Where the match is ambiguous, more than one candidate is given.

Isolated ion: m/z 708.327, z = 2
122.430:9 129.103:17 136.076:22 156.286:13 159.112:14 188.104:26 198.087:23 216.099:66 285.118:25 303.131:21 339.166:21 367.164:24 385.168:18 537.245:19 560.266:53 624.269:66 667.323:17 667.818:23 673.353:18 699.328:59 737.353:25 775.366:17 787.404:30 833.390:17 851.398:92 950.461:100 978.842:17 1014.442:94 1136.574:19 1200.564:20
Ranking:
1. QSSVYNLSNM(+15.99)EK (98%)
Modified residues: oxidation on M10
Calculated monoisotopic mass: 1414.6398 Da
Intensity explained: 62%
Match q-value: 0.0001
Residues the ladder does not order: Q1-S2, V4-Y5, S8-K12
Peak labels:
129.103 y(1)-18
136.076 imm Y
188.104 a(2)
198.087 b(2)-18
216.099 b(2)
285.118 b(3)-18
303.131 b(3)
624.269 y(5)
673.353 y(6)-64
699.328 precursor-18^2
737.353 y(6)
775.366 b(7)-17
833.390 y(7)-18
851.398 y(7)
950.461 y(8)-64
1200.564 y(10)

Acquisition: The study's record names Spodoptera frugiperda and Trichoplusia ni. Sample conditions: strain: High Five; material: cells; extract: tryptic peptides, high pH reversed-phase prefractionated; method: MaxQuant Andromeda peak list, HCD FTMS. The digesting enzyme was trypsin. Peaks come from MaxQuant's processed lists, in which most multiply charged fragments are given as 1+.